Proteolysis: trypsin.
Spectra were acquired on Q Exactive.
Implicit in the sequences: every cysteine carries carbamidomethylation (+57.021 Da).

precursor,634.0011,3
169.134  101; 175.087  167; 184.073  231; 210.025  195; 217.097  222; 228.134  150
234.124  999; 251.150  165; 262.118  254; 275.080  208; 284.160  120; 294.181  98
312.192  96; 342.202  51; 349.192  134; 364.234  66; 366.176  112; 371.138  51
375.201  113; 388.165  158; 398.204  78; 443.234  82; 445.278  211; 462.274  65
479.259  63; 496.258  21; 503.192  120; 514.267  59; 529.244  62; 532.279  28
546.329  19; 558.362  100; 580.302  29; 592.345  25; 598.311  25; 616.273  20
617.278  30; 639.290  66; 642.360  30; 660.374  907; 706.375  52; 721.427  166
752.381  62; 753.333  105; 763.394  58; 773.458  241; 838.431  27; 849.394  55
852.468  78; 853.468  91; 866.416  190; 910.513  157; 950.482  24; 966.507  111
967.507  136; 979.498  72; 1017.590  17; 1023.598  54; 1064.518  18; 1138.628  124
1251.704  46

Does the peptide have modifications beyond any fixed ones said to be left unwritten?
None.

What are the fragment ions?
349.192 [y3 +MAK], 462.274 [y4 +L], 660.374 [y6 +PT], 773.458 [y7 +I], 910.513 [y8 +H], 1023.598 [y9 +I], 1138.628 [y10 +D], 1251.704 [y11 +I], 706.375 [y12++ +C], 763.394 [y13++ +N], 262.118 [b2 +NF], 375.201 [b3 +I], 642.360 [y6-H2O], 234.124 [a2], 228.134 [internal IN], 251.150 [internal IH], 275.080 [internal NC], 294.181 [internal IPT-H2O], 312.192 [internal IPT], 342.202 [internal IDI], 364.234 [internal IHI], 366.176 [internal DIH], 388.165 [internal INC], 443.234 [internal PTLM], 479.259 [internal IDIH], 503.192 [internal NCID], 514.267 [internal PTLMA]

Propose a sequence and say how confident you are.
NFINCIDIHIPTLMAK
Estimated probability: 99%

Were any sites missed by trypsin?
The peptide contains none.